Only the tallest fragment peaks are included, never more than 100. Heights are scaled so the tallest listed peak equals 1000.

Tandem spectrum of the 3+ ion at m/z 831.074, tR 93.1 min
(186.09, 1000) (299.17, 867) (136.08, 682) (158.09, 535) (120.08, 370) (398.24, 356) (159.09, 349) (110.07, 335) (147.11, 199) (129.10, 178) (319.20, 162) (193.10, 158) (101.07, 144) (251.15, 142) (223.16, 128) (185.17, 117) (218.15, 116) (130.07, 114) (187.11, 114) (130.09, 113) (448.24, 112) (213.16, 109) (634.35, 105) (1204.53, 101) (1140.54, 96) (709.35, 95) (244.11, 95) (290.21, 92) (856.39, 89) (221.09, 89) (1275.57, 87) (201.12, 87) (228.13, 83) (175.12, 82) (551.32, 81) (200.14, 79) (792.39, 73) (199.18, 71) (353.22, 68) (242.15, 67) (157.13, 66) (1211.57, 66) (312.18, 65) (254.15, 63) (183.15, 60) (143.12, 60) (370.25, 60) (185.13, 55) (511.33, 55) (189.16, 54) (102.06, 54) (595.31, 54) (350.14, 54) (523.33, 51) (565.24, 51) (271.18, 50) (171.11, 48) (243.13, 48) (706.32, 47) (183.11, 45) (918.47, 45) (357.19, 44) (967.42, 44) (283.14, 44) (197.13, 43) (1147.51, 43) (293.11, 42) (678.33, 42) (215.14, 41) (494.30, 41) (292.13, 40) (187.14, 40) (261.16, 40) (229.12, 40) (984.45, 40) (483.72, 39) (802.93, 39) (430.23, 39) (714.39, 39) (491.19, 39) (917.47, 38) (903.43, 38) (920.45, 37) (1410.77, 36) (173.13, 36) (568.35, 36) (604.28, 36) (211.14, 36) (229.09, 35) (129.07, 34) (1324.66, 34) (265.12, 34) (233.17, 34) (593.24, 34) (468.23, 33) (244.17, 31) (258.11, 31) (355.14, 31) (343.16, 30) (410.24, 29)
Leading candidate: [Carbamidomethyl]-GALVLGYEGWLAGYQM[Oxidation]NFETAK
Chance of being right: 0.75
Precursor neutral mass: 2490.200 Da
Identified fragments:
* 101.07 = Q immonium
* 102.06 = E immonium
* 120.08 = F immonium
* 129.07 = internal AG
* 129.10 = y1-18
* 130.09 = y1-17
* 136.08 = Y immonium
* 143.12 = internal LG-28
* 147.11 = y1
* 157.13 = internal AL-28
* 158.09 = a2
* 159.09 = W immonium
* 171.11 = internal LG
* 185.13 = internal AL
* 185.17 = internal LV-28
* 186.09 = b2
* 193.10 = internal GY-28
* 200.14 = y2-18
* 201.12 = y2-17
* 213.16 = internal LV
* 218.15 = y2
* 221.09 = internal GY
* 242.15 = internal LAG
* 244.11 = internal GW
* 265.12 = internal YE-28
* 271.18 = a3
* 292.13 = internal YQ
* 293.11 = internal YE
* 299.17 = b3
* 319.20 = y3
* 350.14 = internal GYE
* 357.19 = internal GWL
* 370.25 = a4
* 398.24 = b4
* 430.23 = y4-18
* 448.24 = y4
* 483.72 = y8-18^2
* 511.33 = b5
* 568.35 = b6
* 595.31 = y5
* 709.35 = y6
* 792.39 = y7-64
* 856.39 = y7
* 917.47 = b9
* 920.45 = y8-64
* 967.42 = y8-17
* 984.45 = y8
* 1140.54 = y10-64
* 1147.51 = y9
* 1204.53 = y10
* 1211.57 = y11-64
* 1275.57 = y11
* 1324.66 = y12-64

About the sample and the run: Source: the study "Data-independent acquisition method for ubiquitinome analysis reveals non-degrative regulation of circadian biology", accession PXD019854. Sampled organism(s): Homo sapiens. The study develops a data-independent acquisition workflow for antibody-enriched diGly (ubiquitin remnant) peptides and applies it to TNF signaling and the circadian ubiquitinome in human cell lines. Sample details: strain: U2OS; material: cells; treatment: MG132 (proteasome inhibitor); dose: 10 µM; time: 4 h; medium: DMEM with 10% fetal bovine serum; extract: diGly (K-ε-GG) antibody enrichment; fraction: pool P1. Digestion enzyme: trypsin. MS/MS on Q Exactive, fragmentation by HCD.